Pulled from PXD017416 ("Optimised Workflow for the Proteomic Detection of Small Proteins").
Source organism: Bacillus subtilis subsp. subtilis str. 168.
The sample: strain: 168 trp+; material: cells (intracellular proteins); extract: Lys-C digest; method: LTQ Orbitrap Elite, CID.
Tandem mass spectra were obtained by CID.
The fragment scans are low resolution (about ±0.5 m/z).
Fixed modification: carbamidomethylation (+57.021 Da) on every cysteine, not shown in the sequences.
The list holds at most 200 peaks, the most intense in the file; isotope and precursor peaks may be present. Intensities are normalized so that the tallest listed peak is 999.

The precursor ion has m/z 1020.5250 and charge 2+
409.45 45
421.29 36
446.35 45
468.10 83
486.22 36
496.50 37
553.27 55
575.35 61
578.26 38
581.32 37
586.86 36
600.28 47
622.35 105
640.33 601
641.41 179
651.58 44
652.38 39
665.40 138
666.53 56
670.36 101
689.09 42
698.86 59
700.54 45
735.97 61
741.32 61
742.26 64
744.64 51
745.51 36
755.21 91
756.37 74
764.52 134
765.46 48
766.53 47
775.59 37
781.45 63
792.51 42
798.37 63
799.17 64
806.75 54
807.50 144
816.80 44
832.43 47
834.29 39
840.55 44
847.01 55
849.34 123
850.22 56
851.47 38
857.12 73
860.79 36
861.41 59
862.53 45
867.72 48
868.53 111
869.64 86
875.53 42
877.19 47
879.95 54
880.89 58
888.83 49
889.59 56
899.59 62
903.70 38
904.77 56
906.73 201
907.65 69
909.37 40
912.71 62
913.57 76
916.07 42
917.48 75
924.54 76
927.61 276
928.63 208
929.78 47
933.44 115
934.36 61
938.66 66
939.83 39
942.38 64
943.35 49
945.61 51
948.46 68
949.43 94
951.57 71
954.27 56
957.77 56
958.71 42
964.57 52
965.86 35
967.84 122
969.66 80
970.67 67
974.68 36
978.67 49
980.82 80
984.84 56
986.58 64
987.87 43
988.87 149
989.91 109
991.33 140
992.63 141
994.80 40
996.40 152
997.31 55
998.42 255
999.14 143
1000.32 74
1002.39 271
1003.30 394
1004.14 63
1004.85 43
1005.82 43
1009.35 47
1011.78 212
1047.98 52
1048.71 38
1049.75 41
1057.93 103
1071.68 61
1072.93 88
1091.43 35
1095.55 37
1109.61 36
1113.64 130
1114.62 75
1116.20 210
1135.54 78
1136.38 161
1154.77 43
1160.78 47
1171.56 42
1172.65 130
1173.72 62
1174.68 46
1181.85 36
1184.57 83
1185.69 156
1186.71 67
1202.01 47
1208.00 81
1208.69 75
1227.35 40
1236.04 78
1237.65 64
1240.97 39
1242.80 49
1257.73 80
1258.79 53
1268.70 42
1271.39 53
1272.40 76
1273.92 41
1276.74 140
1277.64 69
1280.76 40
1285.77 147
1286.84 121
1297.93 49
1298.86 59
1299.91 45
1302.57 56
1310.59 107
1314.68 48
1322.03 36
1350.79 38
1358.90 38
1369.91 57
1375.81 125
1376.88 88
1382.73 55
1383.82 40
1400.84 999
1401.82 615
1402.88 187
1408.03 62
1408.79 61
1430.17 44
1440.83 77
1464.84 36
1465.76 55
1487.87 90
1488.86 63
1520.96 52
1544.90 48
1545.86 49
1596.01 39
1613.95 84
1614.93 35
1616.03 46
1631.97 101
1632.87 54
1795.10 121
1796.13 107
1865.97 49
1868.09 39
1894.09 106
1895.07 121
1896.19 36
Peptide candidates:
1) LTFFRVYSGTLDSGSYVK 99%
Mods: none
Precursor mass error: -0.5 ppm
Explained intensity: 36%
Bonds covered: 11 of 17
Protein: Elongation factor G (fusA, P80868)
Organism: Bacillus subtilis
Residues whose order the peaks leave open: L1-R5, S8-G9, Y16-V17
Labelled peaks:
  553.27 y5
  622.35 y6-H2O
  640.33 y6
  641.41 y6 13C
  665.40 b5
  666.53 b5 13C
  764.52 b6
  765.46 b6 13C
  851.47 y8-NH3
  868.53 y8
  899.59 a7
  927.61 b7
  928.63 b7 13C
  951.57 y9-H2O
  969.66 y9
  986.58 a8
  1011.78 prec-H2O²⁺
  1071.68 b9
  1113.64 y11
  1114.62 y11 13C
  1154.77 b10-H2O
  1172.65 b10
  1173.72 b10 13C
  1268.70 b11-NH3
  1276.74 y12
  1277.64 y12 13C
  1285.77 b11
  1286.84 b11 13C
  1375.81 y13
  1376.88 y13 13C
  1382.73 b12-H2O
  1400.84 b12
  1401.82 b12 13C
  1487.87 b13
  1488.86 b13 13C
  1544.90 b14
  1545.86 b14 13C
  1613.95 b15-H2O
  1631.97 b15
  1632.87 b15 13C
  1894.09 b17
  1895.07 b17 13C